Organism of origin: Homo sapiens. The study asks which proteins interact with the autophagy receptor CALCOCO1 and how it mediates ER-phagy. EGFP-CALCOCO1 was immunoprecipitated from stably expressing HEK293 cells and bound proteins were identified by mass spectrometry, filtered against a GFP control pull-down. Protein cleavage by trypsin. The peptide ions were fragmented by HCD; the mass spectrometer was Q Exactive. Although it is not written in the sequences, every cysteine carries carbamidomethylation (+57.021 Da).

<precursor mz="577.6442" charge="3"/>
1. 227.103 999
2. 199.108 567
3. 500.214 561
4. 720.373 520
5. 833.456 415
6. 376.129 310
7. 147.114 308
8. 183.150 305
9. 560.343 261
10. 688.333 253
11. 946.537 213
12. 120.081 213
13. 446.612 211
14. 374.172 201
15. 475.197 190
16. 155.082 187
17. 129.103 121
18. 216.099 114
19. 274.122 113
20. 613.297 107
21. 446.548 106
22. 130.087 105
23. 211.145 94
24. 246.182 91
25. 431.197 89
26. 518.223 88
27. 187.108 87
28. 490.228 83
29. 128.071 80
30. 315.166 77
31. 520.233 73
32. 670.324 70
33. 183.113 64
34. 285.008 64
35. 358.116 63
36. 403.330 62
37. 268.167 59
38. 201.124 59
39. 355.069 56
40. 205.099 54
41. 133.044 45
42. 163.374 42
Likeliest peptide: (+26.02)-AEFGSLGPLLCSQVVK
Estimated confidence: 90%
Also possible: -
PTMs: an acetaldehyde adduct on the N-terminus | Theoretical neutral mass: 1729.9073 Da | Precursor error: +2.0 ppm | Matched intensity: 89% | Cleavages seen: 11 of 15 | Source protein: Transcription initiation factor TFIID subunit 6 (TAF6, P49848) | Position in protein: 450-465 | Protein's organism: Homo sapiens | Measured neutral mass: 1729.911 Da
Peak identities:
F immonium: 120.081
y1-18: 129.103
y1-17: 130.087
C(cam) immonium: 133.044
y1: 147.114
internal GP: 155.082
internal SL-18: 183.113
internal PL-28: 183.150
a2: 199.108
internal SL: 201.124
internal FG: 205.099
internal PL: 211.145
internal SQ: 216.099
b2: 227.103
y2: 246.182
internal LGP: 268.167
internal LC: 274.122
internal SQV: 315.166
b3: 374.172
internal CSQ: 376.129
b4: 431.197
internal CSQV: 475.197
a5: 490.228
b5-18: 500.214
b5: 518.223
y5: 560.343
b6-18: 613.297
b7-18: 670.324
b7: 688.333
y6: 720.373
y7: 833.456
y8: 946.537